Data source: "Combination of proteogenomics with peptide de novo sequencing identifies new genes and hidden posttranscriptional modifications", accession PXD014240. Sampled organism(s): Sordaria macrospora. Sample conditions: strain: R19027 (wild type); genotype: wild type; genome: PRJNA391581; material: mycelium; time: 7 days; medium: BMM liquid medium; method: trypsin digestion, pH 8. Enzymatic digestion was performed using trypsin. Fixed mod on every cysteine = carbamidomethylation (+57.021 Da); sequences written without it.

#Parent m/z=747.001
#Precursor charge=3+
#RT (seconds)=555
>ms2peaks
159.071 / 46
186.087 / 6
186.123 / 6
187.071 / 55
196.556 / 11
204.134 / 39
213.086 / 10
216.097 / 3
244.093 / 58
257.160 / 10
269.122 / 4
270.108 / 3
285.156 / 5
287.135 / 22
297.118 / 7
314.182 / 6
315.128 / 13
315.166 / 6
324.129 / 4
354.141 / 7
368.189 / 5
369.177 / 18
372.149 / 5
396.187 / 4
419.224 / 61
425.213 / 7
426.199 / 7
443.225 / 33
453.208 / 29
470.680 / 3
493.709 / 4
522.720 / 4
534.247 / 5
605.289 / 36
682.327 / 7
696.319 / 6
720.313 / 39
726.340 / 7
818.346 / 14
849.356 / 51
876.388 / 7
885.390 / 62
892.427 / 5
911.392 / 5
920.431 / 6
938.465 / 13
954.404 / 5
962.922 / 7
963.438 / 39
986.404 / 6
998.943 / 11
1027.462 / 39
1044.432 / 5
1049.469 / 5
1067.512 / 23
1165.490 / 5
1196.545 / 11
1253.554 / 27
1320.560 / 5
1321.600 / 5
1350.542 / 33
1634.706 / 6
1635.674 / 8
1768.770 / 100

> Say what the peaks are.
1768.770 y16, 419.224 y4, 244.093 b3, 187.071 b2, 849.356 y8, 204.134 y2, 720.313 y7, 605.289 y6, 453.208 b6-H2O, 1253.554 b13, 1067.512 b11, 287.135 a4, 938.465 b10, 315.128 b4, 1196.545 b12, 297.118 b4-H2O, 354.141 b5-H2O, 726.340 internal PVRDEE, 876.388 y16-NH3 2+, 962.922 y18 2+, 1634.706 b16, 186.123 y2-H2O, 314.182 y3-H2O, 315.166 y3-NH3, 186.087 internal QG, 986.404 y9, 954.404 b19 2+, 372.149 b5, 534.247 y5, 285.156 internal GAGV, 324.129 internal EGH, 493.709 y9 2+, 216.097 a3

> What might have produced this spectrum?
GEGAGVPVRDEEGHEDADSQGK (99%)

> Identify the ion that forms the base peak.
m/z 1768.770 corresponds to y16, i.e. the last 16 residues (PVRDEEGHEDADSQGK), charge 1+.

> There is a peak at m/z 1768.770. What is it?
The ion at m/z 1768.770 is y16, corresponding to the last 16 residues (PVRDEEGHEDADSQGK), charge 1+.

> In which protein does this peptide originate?
HAD-like protein (SMACR_06527, A0A8S8ZGS7), residues 181 to 202.